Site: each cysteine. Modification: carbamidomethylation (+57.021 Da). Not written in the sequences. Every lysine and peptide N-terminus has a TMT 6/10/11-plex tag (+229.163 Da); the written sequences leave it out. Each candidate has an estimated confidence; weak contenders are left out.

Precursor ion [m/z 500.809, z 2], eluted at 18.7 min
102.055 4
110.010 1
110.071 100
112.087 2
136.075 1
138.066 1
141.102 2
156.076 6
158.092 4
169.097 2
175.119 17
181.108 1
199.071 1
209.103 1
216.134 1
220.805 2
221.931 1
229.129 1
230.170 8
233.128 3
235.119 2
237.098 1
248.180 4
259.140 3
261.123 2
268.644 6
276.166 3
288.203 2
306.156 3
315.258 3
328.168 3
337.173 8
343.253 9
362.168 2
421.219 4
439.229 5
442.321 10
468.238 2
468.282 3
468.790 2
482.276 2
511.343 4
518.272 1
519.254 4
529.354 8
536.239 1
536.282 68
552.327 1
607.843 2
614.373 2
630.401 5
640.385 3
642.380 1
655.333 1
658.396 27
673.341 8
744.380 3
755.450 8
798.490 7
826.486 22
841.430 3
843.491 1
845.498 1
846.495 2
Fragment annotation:
175.119	y1
642.380	b4
755.450	b5
826.486	b6
158.092	y1-NH3
229.129	y2-NH3
640.385	y6-NH3
112.087	imm(R-NH3)
230.170	intact tag
Sequence: NIQGIAR
P(correct): 70%
Could also be: QGNILAR [20%]
More than one peptide fits the precursor and some of the fragments.
Neutral mass: 999.603 Da
Probably mixed in: IVSEPAHPYTR, 3+, precursor 500.28. Ions: y2 276.166, y3 439.229, b2 442.321, b3 529.354, y4 536.282, b4 658.396, y5 673.341, y6 744.380, y7 841.430

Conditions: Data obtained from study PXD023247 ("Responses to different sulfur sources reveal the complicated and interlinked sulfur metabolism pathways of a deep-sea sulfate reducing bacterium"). Sample origin: Oceanidesulfovibrio marinus. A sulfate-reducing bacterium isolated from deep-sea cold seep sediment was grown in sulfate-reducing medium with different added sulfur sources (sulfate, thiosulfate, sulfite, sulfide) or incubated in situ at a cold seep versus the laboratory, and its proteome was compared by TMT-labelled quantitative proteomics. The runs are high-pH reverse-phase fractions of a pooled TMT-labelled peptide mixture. Recorded for this sample: run type: fraction series; strain: CS1; material: cells. Digestion was done with trypsin. Instrument = Q Exactive Plus; fragmentation = HCD.